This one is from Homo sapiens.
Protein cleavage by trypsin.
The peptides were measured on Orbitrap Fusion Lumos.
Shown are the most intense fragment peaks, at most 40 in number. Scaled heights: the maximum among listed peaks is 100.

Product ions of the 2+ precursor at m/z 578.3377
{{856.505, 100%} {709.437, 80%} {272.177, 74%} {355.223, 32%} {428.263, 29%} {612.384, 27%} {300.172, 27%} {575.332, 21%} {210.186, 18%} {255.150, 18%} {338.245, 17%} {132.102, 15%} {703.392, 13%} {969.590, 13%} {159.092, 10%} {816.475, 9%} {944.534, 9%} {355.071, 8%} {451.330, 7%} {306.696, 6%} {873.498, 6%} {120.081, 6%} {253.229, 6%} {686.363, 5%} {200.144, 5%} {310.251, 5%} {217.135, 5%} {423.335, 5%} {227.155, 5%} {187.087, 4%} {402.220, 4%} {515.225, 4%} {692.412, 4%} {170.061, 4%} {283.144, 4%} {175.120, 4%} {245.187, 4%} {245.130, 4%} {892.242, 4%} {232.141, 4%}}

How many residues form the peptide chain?
A total of 9 residues.

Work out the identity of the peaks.
y1 +R	175.120
y5	612.384
y5++	306.696
y6 +P	709.437
y6++	355.223
y7 +F	856.505
y8 +I	969.590
b2 +WI	300.172
y6-NH3	692.412
a2	272.177
internal-FP-CO	217.135
internal-FP	245.130
imm F	120.081
imm W	159.092

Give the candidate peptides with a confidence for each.
WIFPPQVLR
Certainty: firm

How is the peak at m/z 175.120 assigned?
Peak m/z 175.120 -> y1: the last residue (R), charge 1+.

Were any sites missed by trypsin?
None were missed.

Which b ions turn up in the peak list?
b2.